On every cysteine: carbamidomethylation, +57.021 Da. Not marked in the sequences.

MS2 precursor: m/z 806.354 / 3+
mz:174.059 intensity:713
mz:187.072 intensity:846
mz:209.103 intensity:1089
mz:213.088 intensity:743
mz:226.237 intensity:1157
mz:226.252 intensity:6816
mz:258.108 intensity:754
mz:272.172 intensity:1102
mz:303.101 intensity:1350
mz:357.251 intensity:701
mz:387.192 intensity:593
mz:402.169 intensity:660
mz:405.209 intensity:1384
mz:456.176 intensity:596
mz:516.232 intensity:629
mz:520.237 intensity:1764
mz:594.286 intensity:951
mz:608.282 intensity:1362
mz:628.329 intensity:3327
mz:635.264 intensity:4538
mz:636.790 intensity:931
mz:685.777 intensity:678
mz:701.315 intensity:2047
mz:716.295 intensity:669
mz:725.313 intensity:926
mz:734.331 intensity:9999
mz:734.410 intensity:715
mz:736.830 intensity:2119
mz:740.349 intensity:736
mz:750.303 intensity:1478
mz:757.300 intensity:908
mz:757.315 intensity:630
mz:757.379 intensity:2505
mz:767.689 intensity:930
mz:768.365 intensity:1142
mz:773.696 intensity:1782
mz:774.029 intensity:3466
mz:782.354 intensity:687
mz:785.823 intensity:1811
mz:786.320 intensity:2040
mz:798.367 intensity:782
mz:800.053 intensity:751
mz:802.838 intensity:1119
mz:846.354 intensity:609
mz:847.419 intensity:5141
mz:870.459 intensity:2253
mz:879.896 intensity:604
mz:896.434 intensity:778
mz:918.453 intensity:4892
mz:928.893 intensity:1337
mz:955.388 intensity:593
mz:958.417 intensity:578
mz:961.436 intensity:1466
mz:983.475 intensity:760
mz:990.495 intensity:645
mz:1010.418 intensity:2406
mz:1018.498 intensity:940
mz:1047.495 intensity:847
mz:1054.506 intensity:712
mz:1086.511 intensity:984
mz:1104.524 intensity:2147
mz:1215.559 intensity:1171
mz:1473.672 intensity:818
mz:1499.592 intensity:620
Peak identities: y_4 at 405.209; y_5 at 520.237; y_6 at 635.264; y_7 at 734.331; y_8 at 847.419; y_9 at 918.453; y_10 at 1047.495; y_11 at 1104.524; b_3 at 387.192; b_5 at 628.329; b_6 at 757.379; b_7 at 870.459; b_11²⁺ at 685.777; b_12 at 1499.592; b_12²⁺ at 750.303; b_13²⁺ at 785.823; y_14-H3PO4²⁺ at 725.313; b_6-NH3 at 740.349; b_9-H3PO4 at 1086.511; b_10-H3PO4 at 1215.559; b_10-H3PO4²⁺ at 608.282; b_11-H3PO4²⁺ at 636.790; b_12-H3PO4²⁺ at 701.315; b_13-H3PO4²⁺ at 736.830; prec-H3PO4³⁺ at 773.696; int EG at 187.072; int EQ at 258.108; prec-H3PO4³⁺ iso1 at 774.029; b_13²⁺ iso1 at 786.320
Putative peptide: KEEQIELM[Oxidation]S[Phospho]EGEAIVDDGSNK - 0.65; or KEEQIEIM[Oxidation]S[Phospho]EGEAIVDDGSNK - 0.30
Measured neutral mass: 2416.040 Da

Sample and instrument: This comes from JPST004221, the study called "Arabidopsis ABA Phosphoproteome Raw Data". The origin of the sample is Arabidopsis thaliana. Recorded for this sample: strain: Col-0; genotype: wild type; material: root; treatment: abscisic acid (ABA); dose: 50 µM; time: 0 min; extract: phosphopeptide enrichment (HAMMOC). The proteins underwent trypsin digestion. Instrument: Q Exactive; fragmentation: HCD.